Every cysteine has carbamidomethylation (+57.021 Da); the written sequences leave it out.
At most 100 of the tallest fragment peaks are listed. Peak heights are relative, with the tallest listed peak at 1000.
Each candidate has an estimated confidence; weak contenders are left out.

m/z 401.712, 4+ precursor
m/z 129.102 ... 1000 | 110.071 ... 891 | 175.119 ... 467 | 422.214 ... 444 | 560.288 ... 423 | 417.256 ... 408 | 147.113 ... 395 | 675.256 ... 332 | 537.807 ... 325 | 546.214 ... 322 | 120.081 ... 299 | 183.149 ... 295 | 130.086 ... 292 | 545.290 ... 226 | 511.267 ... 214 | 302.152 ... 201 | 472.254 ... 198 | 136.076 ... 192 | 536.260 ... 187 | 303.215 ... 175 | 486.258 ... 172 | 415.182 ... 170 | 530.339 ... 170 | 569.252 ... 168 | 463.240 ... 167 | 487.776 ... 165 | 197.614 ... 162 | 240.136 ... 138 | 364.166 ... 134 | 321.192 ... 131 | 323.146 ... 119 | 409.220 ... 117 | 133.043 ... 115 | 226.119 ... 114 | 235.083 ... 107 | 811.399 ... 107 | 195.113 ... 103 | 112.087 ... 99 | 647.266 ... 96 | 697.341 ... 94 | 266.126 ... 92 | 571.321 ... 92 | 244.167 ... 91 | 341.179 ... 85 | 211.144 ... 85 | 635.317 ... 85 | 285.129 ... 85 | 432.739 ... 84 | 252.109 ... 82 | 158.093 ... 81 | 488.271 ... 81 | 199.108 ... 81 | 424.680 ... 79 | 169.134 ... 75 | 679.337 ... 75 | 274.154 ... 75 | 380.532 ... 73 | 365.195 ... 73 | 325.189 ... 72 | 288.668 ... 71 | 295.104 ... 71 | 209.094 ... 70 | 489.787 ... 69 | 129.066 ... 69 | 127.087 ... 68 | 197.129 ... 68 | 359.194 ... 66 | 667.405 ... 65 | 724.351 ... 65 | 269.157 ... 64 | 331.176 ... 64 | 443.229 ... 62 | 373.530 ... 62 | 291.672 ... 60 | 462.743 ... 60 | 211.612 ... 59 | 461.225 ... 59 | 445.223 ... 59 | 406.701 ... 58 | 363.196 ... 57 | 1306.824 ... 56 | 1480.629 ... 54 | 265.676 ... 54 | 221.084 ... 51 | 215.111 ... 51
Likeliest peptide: VKEEPPINHPVGCK, very high, 99%
Calculated mass: 1602.8188 Da
Bonds covered: 9 of 13
Taxon: Homo sapiens
Marked peaks:
y1+	147.11
y3+	364.17
y4+	463.24
y5+	560.29
y6+	697.34
y7+	811.40
y8++	462.74
y9++	511.27
y9+++	341.18
y10+++	373.53
b4+	486.26
y1-H2O+	129.10
y1-NH3+	130.09
y4-H2O+	445.22
b2-NH3+	211.14
PIN internal	325.19
INH internal	365.20
immonium H	110.07
immonium C(cam)	133.04

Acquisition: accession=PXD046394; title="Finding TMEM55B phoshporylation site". The analysed material came from Homo sapiens. Sample conditions: strain: U2OS; material: cells; genotype: TMEM55B wild type-GFP expression (adenovirus); extract: GFP pull-down, gel band, chymotrypsin digest. Data were collected with HCD fragmentation on Orbitrap Fusion Lumos.